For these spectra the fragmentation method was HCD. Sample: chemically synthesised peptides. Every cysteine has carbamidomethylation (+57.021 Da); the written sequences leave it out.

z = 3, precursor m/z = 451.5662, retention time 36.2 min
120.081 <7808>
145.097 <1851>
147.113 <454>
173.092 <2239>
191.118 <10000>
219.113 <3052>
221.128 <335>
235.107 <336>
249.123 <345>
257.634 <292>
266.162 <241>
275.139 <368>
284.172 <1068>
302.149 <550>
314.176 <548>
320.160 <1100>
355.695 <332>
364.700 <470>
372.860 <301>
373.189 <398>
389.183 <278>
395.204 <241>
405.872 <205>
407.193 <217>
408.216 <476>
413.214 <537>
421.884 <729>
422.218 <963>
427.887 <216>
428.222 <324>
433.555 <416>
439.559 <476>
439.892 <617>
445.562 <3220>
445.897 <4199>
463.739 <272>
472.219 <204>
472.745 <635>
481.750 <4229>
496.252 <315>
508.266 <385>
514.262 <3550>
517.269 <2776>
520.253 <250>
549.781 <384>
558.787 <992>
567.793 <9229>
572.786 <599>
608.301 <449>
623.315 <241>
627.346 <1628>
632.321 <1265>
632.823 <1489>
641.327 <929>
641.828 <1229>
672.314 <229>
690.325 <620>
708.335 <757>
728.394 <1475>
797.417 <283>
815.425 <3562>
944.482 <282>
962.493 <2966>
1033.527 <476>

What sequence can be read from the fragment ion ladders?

Given a precursor m/z of 451.5662 and a charge of 3+, the neutral mass equals 1351.677 Da.

Reading the y ions from the C-terminus, with water plus a proton (19.018) as the start:
y1 147.113: +128.095 = K
y2 284.172: +137.059 = H
y3 413.214: +129.042 = E
y4 514.262: +101.048 = T
y5 627.346: +113.084 = L/I
y6 728.394: +101.048 = T
y7 815.425: +87.031 = S
y8 962.493: +147.068 = F
y9 1033.527: +71.034 = A
Step from the final y ion to the whole peptide (MH+): 319.16 = a gap consistent with R + Y

The b series is read from the N-terminus and starts from a proton (1.007):
b2 219.113: +218.106 = a gap consistent with A + F
b3 320.160: +101.047 = T

Partial sequence: [gap 218.106]TAFSTLTEHK. L stands for leucine or isoleucine, which have the same mass.

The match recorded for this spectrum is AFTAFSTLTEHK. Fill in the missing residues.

The gap of 218.106 is AF, calculated 218.106.
The peptide's calculated mass is 1351.677 Da.

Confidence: confident, 99%
Fragment assignments: imm F (120.08), int. TA-CO (145.10), y1 (147.11), int. TA (173.09), a2 (191.12), b2 (219.11), int. FS (235.11), y4-NH3^2 (249.12), y4^2 (257.63), y2-H2O (266.16), y2 (284.17), b3-H2O (302.15), y5^2 (314.18), b3 (320.16), y6-H2O^2 (355.70), y6^2 (364.70), b4-H2O (373.19), y3-H2O (395.20), int. TAFS (407.19), y7^2 (408.22), y3 (413.21), y11^3 (427.89), y11^3+i (428.22), p-H2O^3 (445.56), p-H2O^3+i (445.90), y8-H2O^2 (472.75), y8^2 (481.75), y4-H2O (496.25), y9-H2O^2 (508.27), y4 (514.26), y9^2 (517.27), b5-H2O (520.25), y10-H2O^2 (558.79), y10^2 (567.79), y5 (627.35), y11-H2O^2 (632.32), y11-H2O^2+i (632.82), y11^2 (641.33), y11^2+i (641.83), b7-H2O (708.34), y6 (728.39), y7-H2O (797.42), y7 (815.43), y8-H2O (944.48), y8 (962.49), y9 (1033.53)